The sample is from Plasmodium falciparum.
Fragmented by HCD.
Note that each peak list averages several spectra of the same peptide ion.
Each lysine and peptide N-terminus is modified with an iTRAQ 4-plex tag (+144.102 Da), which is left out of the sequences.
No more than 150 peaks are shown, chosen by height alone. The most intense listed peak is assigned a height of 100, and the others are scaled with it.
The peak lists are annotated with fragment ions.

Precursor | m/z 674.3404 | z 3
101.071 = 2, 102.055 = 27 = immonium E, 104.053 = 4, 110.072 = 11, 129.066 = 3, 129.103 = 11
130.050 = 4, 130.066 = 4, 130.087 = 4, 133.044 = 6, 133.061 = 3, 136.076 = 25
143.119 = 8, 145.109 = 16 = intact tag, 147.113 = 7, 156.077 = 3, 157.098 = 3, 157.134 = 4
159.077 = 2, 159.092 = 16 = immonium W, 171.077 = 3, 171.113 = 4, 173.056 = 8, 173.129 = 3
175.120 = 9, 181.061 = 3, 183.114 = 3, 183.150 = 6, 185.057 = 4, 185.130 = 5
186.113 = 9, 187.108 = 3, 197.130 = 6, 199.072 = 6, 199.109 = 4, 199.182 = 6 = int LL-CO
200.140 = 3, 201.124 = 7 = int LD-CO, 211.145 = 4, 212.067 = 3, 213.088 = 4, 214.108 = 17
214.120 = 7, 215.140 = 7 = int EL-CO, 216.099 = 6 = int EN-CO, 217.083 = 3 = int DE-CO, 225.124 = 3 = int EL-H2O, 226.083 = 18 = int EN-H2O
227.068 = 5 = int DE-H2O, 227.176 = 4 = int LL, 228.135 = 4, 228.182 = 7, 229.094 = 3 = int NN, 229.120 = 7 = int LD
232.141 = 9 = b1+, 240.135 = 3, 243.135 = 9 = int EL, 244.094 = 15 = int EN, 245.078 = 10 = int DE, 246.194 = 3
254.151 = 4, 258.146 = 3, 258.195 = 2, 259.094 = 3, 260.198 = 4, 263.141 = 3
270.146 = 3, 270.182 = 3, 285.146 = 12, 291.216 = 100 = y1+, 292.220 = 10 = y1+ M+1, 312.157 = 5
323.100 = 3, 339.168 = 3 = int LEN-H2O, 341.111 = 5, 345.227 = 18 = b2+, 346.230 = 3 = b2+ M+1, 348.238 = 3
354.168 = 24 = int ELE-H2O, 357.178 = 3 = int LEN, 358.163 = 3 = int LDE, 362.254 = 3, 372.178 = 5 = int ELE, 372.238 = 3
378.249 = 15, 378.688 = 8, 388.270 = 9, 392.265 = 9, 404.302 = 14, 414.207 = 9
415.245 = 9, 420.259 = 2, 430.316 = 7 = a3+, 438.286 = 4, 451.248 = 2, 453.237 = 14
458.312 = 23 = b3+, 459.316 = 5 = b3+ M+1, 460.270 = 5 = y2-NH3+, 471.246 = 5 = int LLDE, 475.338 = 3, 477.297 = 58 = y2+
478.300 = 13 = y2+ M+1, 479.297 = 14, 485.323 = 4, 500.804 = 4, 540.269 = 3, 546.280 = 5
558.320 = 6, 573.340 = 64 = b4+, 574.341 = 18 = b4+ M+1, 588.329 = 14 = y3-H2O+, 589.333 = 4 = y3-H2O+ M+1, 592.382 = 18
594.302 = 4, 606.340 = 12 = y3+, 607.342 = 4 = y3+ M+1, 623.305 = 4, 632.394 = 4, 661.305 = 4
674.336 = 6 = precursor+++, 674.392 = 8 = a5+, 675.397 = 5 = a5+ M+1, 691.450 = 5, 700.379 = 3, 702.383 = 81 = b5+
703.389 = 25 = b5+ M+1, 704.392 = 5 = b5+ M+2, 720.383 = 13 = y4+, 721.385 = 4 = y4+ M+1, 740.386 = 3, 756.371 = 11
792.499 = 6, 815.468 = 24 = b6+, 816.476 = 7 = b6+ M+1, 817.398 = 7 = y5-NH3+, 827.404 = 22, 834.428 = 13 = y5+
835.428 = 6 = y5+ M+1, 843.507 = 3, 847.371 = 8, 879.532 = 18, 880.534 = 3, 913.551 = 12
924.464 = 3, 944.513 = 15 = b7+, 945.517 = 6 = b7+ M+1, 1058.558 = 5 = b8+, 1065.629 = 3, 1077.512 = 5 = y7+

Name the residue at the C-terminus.
K, that is, lysine.

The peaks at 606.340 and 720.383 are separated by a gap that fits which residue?
The spacing of 114.043 matches asparagine (N), whose residue mass is 114.043.

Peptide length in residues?
14 residues.

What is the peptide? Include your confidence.
1. SLLDELENENNEWK [confident, 99%]